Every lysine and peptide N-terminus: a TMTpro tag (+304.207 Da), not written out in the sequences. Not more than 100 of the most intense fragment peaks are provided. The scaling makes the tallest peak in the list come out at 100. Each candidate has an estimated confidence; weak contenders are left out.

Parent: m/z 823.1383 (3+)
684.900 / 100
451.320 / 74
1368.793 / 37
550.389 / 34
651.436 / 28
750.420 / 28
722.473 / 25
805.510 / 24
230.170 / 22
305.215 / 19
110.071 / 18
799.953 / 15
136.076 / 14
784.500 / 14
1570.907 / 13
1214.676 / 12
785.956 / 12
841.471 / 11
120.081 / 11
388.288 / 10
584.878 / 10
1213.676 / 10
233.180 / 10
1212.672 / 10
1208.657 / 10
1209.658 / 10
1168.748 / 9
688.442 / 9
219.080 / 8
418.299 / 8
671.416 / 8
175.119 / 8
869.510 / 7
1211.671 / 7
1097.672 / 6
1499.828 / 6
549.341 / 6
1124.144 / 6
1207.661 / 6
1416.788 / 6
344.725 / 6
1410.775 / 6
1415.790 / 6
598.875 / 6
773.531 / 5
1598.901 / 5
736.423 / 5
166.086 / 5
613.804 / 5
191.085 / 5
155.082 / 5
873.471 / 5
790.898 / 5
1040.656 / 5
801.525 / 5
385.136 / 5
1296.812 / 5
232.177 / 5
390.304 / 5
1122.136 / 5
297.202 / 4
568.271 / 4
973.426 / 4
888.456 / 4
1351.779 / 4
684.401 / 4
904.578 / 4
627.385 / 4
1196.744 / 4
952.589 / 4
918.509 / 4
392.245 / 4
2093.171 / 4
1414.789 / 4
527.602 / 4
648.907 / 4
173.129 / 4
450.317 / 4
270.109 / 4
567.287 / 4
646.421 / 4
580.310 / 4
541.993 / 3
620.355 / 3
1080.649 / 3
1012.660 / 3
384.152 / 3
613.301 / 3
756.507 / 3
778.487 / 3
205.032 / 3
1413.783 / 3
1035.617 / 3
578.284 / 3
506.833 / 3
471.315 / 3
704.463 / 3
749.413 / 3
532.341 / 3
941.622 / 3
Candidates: {"LNRLPAAGVGDMVM[+15.9949]ATVK": 0.99}
Modified residues: oxidation on M14 | Calculated mass: 2466.3948 Da | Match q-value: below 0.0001 | Protein match: Large ribosomal subunit protein uL14 (RPL23, P62829) | Observed mass: 2466.393 Da
Peak annotations: 191.085 internal M[+15.9949]A-CO, 219.080 internal M[+15.9949]A, 305.215 intact tag, 344.725 b(3)^2, 390.304 a(1), 418.299 b(1), 451.320 y(1), 532.341 b(2), 549.341 b(8)^2, 550.389 y(2), 598.875 b(9)^2, 627.385 b(10)^2, 651.436 y(3), 671.416 b(3)-NH3, 684.900 b(11)^2, 688.442 b(3), 704.463 y(4)-H2O, 722.473 y(4), 750.420 b(12)^2, 773.531 a(4), 784.500 b(4)-NH3, 799.953 b(13)^2, 801.525 b(4), 805.510 y(5)-CH4SO, 869.510 y(5), 873.471 b(14)^2, 904.578 y(6)-CH4SO, 952.589 b(6)-NH3, 1012.660 a(7), 1035.617 y(7)-CH4SO, 1040.656 b(7), 1080.649 b(8)-NH3, 1097.672 b(8), 1168.748 a(9), 1196.744 b(9), 1207.661 y(9)-CH4SO, 1368.793 b(11), 1499.828 b(12), 1570.907 a(13), 1598.901 b(13)

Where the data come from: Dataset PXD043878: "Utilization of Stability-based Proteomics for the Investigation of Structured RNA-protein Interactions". Sample from Homo sapiens. Sample conditions: strain: LNCaP; material: nuclear lysate. Digestion of the proteins employed trypsin. For these measurements the instrument was Orbitrap Exploris 480 and fragmentation was done by HCD.